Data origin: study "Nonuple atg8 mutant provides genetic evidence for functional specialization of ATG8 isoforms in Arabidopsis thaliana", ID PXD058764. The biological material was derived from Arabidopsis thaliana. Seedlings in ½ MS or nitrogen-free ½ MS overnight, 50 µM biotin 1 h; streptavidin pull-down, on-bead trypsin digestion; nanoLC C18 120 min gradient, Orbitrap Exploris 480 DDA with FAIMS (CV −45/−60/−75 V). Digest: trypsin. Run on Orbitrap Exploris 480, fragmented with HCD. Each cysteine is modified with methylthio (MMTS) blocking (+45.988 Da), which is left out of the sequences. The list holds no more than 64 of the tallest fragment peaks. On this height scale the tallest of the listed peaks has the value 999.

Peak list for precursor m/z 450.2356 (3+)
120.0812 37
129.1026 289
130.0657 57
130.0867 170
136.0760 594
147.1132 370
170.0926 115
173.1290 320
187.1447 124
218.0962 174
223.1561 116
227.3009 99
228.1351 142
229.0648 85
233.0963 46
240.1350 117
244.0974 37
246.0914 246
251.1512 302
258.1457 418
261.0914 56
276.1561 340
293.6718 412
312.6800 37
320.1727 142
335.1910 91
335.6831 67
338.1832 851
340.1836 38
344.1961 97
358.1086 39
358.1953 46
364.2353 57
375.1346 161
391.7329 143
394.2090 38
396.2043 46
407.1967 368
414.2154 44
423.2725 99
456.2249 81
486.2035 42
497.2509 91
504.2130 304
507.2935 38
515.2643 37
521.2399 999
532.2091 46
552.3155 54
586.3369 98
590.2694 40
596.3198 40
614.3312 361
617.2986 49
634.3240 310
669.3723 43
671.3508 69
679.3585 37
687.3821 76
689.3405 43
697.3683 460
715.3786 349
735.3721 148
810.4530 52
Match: SLHLYTLNMEK (99%)
Mods: none | Elemental formula: C60H97N15O18S | Precursor mass error: -0.5 ppm | Share of listed intensity explained: 78% | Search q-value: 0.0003
Marked peaks: y1-H2O (129.1026), y1-NH3 (130.0867), immonium Y (136.0760), y1 (147.1132), a2 (173.1290), int NM-CO (218.0962), int LH-CO (223.1561), int LN (228.1351), int ME-CO (233.0963), int NM (246.0914), int LH (251.1512), y2-H2O (258.1457), int ME (261.0914), y2 (276.1561), b3-H2O (320.1727), b3 (338.1832), b6++ (358.1953), int LHL (364.2353), int NME (375.1346), y3 (407.1967), int HLY (414.2154), y4-NH3 (504.2130), int HLYT (515.2643), y4 (521.2399), a5 (586.3369), b5-H2O (596.3198), b5 (614.3312), y5-NH3 (617.2986), y5 (634.3240), a6 (687.3821), b6-H2O (697.3683), b6 (715.3786), y6 (735.3721), b7-H2O (810.4530)